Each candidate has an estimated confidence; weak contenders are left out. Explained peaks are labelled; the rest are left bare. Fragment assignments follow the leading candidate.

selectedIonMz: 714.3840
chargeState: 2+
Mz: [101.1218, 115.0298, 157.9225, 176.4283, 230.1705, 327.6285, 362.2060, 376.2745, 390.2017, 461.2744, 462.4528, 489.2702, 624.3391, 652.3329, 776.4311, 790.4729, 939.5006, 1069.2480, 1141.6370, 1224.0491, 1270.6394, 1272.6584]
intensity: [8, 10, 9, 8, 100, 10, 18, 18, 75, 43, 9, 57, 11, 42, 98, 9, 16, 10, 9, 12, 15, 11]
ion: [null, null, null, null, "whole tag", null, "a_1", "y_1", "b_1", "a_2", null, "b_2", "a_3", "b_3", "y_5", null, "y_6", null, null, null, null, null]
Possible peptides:
  [TMT6plex]-C[Carbamidomethyl]VYPSSEK[TMT6plex], 95%
Modified residues: a TMT 6/10/11-plex tag on the N-terminus, carbamidomethylation on C1 and a TMT 6/10/11-plex tag on K8
Elemental formula: C57[13C]8H104N12[15N]2O19S
Precursor error: +0.2 ppm
Matched intensity: 80%
Bonds covered: 4 of 7
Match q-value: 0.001
Organism: Homo sapiens
Observed mass: 1426.753 Da
Order not shown by the fragments: P4-E7

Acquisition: The sample under study is from Homo sapiens. Conditions of this sample: material: lysate mix of HEK293, K-562, HepG2 cells and placenta; method: kinobeads pull-down, TMT labelled. Protein digestion was performed with trypsin.